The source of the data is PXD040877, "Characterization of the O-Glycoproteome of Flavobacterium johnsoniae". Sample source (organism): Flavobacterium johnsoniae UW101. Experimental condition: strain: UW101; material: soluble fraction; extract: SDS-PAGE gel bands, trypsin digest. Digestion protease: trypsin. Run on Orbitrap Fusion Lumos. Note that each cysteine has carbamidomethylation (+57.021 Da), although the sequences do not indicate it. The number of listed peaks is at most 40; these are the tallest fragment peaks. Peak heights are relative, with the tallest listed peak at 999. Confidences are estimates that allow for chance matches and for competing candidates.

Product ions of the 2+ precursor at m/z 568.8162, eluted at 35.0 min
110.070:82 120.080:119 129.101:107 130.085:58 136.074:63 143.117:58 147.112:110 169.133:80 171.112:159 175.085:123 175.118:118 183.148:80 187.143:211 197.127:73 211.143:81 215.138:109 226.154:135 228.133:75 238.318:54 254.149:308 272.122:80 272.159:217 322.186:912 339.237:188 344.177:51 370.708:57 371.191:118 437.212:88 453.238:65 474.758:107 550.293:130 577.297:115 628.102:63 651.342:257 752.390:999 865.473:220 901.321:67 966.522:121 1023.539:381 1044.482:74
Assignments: y1 = 175.118; y2 = 322.186; y3 = 437.212; y4 = 550.293; y5 = 651.342; y6 = 752.390; y7 = 865.473; y8 = 966.522; y9 = 1023.539; b2 = 171.112; b3 = 272.159; y8-H2O^2 = 474.758; b3-H2O = 254.149; a2 = 143.117; internal TI-CO = 187.143; internal TI-H2O = 197.127; internal TI = 215.138; Imm-F = 120.080
Leading candidate: IGTITTIDFR
Probability correct: 99%
PTMs: none | Formula: C51H85N13O16 | Precursor error: -5.2 ppm | Share of listed intensity explained: 70% | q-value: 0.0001 | Protein: Outer membrane efflux protein (Fjoh_2941, A5FFR0) | Position in protein: 391-400 | Species: Flavobacterium johnsoniae | Precursor neutral mass: 1135.618 Da | Order taken from the database: none